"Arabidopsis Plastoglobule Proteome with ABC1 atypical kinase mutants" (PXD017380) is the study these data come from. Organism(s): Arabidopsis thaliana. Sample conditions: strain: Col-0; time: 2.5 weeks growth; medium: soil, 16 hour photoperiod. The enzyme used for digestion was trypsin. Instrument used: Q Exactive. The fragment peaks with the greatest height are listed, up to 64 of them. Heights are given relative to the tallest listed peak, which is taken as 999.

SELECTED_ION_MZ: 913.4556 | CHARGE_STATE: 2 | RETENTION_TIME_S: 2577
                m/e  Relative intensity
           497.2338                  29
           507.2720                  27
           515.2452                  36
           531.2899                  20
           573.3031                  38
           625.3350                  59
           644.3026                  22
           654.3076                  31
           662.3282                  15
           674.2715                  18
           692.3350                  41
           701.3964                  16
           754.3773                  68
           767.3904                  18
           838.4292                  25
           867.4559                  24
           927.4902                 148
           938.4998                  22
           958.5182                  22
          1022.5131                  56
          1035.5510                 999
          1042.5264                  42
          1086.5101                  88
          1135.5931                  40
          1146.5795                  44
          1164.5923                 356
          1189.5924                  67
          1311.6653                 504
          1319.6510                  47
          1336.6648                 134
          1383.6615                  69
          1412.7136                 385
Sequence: AVDQTFEPAIEYLSSR
Probability: 99%
Elemental formula: C81H124N20O28; Calculated mass: 1824.8894 Da; Mass error: +4.0 ppm; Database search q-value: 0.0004; Observed mass: 1824.897 Da
Peak identities: {"497.23": "b5-H2O+", "515.25": "b5+", "625.34": "y5+", "644.30": "b6-H2O+", "754.38": "y6+", "867.46": "y7+", "938.50": "y8+", "1035.55": "y9+", "1146.58": "y10-H2O+", "1164.59": "y10+", "1311.67": "y11+", "1412.71": "y12+"}
Likely also present: IFTQFFDPEGIANAQK [z=2] - y5+ 531.29, y7+ 701.40, y9+ 927.49, y10+ 1042.53, y11+ 1189.59, y12+ 1336.66